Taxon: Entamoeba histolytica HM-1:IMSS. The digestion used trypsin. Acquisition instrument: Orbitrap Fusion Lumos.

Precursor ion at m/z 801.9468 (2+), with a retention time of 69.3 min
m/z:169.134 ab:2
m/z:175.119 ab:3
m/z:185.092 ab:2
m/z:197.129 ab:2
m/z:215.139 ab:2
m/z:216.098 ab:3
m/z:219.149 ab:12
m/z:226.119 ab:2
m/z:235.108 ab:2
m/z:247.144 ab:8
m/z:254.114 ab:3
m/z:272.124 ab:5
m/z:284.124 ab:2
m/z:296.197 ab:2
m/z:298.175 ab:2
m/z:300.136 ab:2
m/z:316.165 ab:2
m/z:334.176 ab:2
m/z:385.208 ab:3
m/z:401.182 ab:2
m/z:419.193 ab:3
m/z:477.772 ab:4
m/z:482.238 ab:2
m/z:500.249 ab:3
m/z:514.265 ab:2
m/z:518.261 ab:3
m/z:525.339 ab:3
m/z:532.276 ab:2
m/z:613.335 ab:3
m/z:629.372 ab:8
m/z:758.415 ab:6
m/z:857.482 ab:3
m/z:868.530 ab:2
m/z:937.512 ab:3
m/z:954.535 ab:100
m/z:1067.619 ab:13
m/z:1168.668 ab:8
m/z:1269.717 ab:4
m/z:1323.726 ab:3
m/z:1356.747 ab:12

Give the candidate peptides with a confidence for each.
VFSTTLPVEGGNLIR
Certainty: very strong, 99%

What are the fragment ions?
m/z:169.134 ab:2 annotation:internal PV-CO
m/z:175.119 ab:3 annotation:y1
m/z:185.092 ab:2 annotation:unknown
m/z:197.129 ab:2 annotation:internal PV
m/z:215.139 ab:2 annotation:internal TL
m/z:216.098 ab:3 annotation:unknown
m/z:219.149 ab:12 annotation:a2
m/z:226.119 ab:2 annotation:unknown
m/z:235.108 ab:2 annotation:internal FS
m/z:247.144 ab:8 annotation:b2
m/z:254.114 ab:3 annotation:unknown
m/z:272.124 ab:5 annotation:unknown
m/z:284.124 ab:2 annotation:unknown
m/z:296.197 ab:2 annotation:unknown
m/z:298.175 ab:2 annotation:unknown
m/z:300.136 ab:2 annotation:unknown
m/z:316.165 ab:2 annotation:b3-H2O
m/z:334.176 ab:2 annotation:b3
m/z:385.208 ab:3 annotation:unknown
m/z:401.182 ab:2 annotation:unknown
m/z:419.193 ab:3 annotation:unknown
m/z:477.772 ab:4 annotation:y9++
m/z:482.238 ab:2 annotation:unknown
m/z:500.249 ab:3 annotation:unknown
m/z:514.265 ab:2 annotation:unknown
m/z:518.261 ab:3 annotation:b5-H2O
m/z:525.339 ab:3 annotation:unknown
m/z:532.276 ab:2 annotation:unknown
m/z:613.335 ab:3 annotation:unknown
m/z:629.372 ab:8 annotation:y6
m/z:758.415 ab:6 annotation:y7
m/z:857.482 ab:3 annotation:y8
m/z:868.530 ab:2 annotation:unknown
m/z:937.512 ab:3 annotation:y9-NH3
m/z:954.535 ab:100 annotation:y9
m/z:1067.619 ab:13 annotation:y10
m/z:1168.668 ab:8 annotation:y11
m/z:1269.717 ab:4 annotation:y12
m/z:1323.726 ab:3 annotation:unknown
m/z:1356.747 ab:12 annotation:y13

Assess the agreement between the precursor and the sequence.
Against the calculated m/z of 801.9461, the error is +0.8 ppm.

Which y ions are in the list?
y1, y6, y7, y8, y9, y10, y11, y12 and y13.